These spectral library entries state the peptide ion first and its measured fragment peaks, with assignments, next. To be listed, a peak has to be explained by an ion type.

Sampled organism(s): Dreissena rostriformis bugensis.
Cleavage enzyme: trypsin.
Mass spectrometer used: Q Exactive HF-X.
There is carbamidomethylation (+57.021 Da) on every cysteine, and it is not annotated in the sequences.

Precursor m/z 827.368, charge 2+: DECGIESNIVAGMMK
104.053,22 Imm-M
129.102,75 y1-H2O
130.086,20 y1-NH3
133.043,61 Imm-C(cam)
147.113,32 y1
245.076,39 b2
278.154,20 y2
405.107,32 b3
462.129,27 b4
466.215,46 y4
537.248,63 y5
636.317,50 y6
950.473,56 y9
1079.522,100 y10
1249.616,37 y12
Confidence: very strong

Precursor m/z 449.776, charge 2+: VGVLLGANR
129.102,56 a2
157.097,21 b2
158.092,13 y1-NH3
175.119,89 y1
256.165,47 b3
270.181,18 int. GVL
417.219,100 y4
530.303,100 y5
643.387,72 y6
799.477,40 y8
Confidence: very strong